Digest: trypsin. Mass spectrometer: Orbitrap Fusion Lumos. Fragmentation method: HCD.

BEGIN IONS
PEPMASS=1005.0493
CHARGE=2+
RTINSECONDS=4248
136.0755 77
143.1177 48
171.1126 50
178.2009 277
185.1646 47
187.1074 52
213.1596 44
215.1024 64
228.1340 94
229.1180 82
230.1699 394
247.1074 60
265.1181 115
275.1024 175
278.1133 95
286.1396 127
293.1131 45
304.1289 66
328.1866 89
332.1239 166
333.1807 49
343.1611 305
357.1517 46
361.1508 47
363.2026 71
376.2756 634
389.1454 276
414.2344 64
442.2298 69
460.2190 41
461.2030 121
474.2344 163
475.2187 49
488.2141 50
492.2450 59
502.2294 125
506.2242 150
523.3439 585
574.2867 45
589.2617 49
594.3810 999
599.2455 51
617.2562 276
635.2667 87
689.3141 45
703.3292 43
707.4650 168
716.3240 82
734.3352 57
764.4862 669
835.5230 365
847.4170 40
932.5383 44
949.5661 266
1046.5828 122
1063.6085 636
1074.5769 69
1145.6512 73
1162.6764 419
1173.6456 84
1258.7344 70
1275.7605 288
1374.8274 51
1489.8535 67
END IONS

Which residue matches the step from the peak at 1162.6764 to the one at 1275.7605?
Here the gap is 113.0841, a match for leucine or isoleucine (L/I) with its residue mass of 113.0841.

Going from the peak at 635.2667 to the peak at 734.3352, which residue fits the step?
Taking the difference yields 99.0685, in agreement with valine (V), residue mass 99.0684.

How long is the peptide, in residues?
A total of 17 residues.

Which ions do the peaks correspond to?
376.2756  y1
523.3439  y2
594.3810  y3
707.4650  y4
764.4862  y5
835.5230  y6
949.5661  y7
1063.6085  y8
1162.6764  y9
1275.7605  y10
1374.8274  y11
1489.8535  y12
293.1131  b2
635.2667  b6
734.3352  b7
847.4170  b8
932.5383  y7-17
1046.5828  y8-17
1145.6512  y9-17
1258.7344  y10-17
275.1024  b2-18
332.1239  b3-18
389.1454  b4-18
502.2294  b5-18
617.2562  b6-18
716.3240  b7-18
265.1181  a2
143.1177  int GL-28
171.1126  int GL
185.1646  int VL-28
187.1074  int DV-28
213.1596  int VL
215.1024  int DV
228.1340  int GGL
229.1180  int LD
278.1133  int YGG
286.1396  int GLD
328.1866  int LDV
343.1611  int GGLD
357.1517  int NNAG
136.0755  imm(Y)
230.1699  intact tag

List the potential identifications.
EYGGLDVLVNNAGIAFK(tmt)
Estimated probability: 99%
Could also be: none found

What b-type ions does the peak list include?
b2, b6, b7 and b8.

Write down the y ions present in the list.
y1, y2, y3, y4, y5, y6, y7, y8, y9, y10, y11 and y12.